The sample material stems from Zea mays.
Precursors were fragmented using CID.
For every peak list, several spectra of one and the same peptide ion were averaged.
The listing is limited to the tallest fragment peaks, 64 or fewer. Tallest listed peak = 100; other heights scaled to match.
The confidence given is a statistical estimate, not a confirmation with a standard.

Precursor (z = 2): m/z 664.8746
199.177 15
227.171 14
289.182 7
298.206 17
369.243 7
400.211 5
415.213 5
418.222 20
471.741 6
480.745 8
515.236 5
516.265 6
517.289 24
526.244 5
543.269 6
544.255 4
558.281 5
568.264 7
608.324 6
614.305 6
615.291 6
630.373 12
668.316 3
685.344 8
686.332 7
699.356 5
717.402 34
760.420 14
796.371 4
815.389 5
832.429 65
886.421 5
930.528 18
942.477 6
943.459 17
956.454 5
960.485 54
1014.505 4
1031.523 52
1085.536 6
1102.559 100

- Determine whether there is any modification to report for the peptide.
  Modifications to report: none.

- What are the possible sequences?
  1. LIAAQDSLVEAAK - 0.99

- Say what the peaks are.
  289.182 y3 +AAK | 418.222 y4 +E | 517.289 y5 +V | 630.373 y6 +L | 717.402 y7 +S | 832.429 y8 +D | 960.485 y9 +Q | 480.745 y9²⁺ | 1031.523 y10 +A | 516.265 y10²⁺ | 1102.559 y11 +A | 608.324 y12²⁺ +I | 227.171 b2 +LI | 298.206 b3 +A | 369.243 b4 +A | 699.356 b7 +QDS | 400.211 y4-H2O | 942.477 y9-H2O | 943.459 y9-NH3 | 471.741 y9-H2O²⁺ | 1085.536 y11-NH3 | 543.269 y11-NH3²⁺ | 199.177 a2 | 415.213 internal DSLV